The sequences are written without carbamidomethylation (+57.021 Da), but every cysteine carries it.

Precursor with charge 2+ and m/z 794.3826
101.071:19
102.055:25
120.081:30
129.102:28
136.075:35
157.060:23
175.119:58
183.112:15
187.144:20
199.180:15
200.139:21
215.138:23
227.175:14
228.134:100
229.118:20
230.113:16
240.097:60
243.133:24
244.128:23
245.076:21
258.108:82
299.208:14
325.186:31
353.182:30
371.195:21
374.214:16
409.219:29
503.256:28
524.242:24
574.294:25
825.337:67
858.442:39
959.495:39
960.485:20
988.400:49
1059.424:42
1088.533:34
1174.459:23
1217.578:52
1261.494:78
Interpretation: (+42.01)-NTIEETGNLAEQAR (confidence 0.99)
Elemental formula: C64H106N20O27; Calculated monoisotopic mass: 1586.7536 Da; Mass error: -1.9 ppm; Bonds covered: 10 of 13
Interpreted peaks: 101.071 = imm. Q | 102.055 = imm. E | 157.060 = b1 | 175.119 = y1 | 230.113 = a2 | 240.097 = b2-H2O | 258.108 = b2 | 353.182 = b3-H2O | 371.195 = b3 | 374.214 = y3 | 503.256 = y4 | 574.294 = y5 | 858.442 = y8 | 959.495 = y9 | 1088.533 = y10 | 1217.578 = y11

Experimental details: The specimen is from Homo sapiens. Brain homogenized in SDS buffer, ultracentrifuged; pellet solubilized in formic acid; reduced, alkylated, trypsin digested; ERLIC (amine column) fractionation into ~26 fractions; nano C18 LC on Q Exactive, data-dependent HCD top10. Experimental condition: run type: fraction series; material: post-mortem brain tissue; clinical group: dementia; fraction: ERLIC fraction 14. The digest was prepared with trypsin. Dissociation method: HCD.